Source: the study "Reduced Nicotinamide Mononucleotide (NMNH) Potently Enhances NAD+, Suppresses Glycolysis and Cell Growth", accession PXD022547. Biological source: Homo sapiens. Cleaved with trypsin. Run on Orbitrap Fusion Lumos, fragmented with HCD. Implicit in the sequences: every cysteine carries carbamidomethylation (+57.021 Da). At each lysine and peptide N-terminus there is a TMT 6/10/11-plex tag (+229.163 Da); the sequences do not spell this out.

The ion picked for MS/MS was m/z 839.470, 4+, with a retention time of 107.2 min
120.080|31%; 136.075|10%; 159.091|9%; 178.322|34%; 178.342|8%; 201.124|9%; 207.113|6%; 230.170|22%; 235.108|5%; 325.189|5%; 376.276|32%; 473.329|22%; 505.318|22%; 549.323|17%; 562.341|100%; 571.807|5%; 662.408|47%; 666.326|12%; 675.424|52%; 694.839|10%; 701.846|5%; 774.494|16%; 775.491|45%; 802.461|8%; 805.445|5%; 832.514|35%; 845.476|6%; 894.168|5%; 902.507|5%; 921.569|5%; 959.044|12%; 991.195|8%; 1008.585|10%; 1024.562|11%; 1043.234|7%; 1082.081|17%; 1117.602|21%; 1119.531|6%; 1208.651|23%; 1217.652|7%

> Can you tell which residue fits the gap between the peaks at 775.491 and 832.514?
For a gap of 57.023, the match is glycine (G), with residue mass 57.021.

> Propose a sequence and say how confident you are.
{"FTAIIGPN[Deamidated]GSGKSNLMDAISFVLGEK": "85%"}

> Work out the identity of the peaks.
120.08 [immonium F] | 201.12 [IS internal] | 207.11 [SF-28 internal] | 230.17 [intact tag] | 235.11 [SF internal] | 376.28 [y(1)] | 505.32 [y(2)] | 549.32 [b(3)] | 562.34 [y(3)] | 662.41 [b(4)] | 675.42 [y(4)] | 774.49 [y(5)] | 775.49 [b(5)] | 832.51 [b(6)] | 845.48 [b(13)^2] | 902.51 [b(14)^2] | 921.57 [y(6)] | 959.04 [b(15)^2] | 1008.59 [y(7)] | 1024.56 [b(16)^2] | 1082.08 [b(17)^2] | 1117.60 [b(18)^2] | 1208.65 [b(20)-18^2] | 1217.65 [b(20)^2]

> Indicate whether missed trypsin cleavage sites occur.
1 (after K12).

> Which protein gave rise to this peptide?
Structural maintenance of chromosomes protein 1A (SMC1A, Q14683), residues 27 to 52.

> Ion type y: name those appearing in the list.
y1, y2, y3, y4, y5, y6 and y7.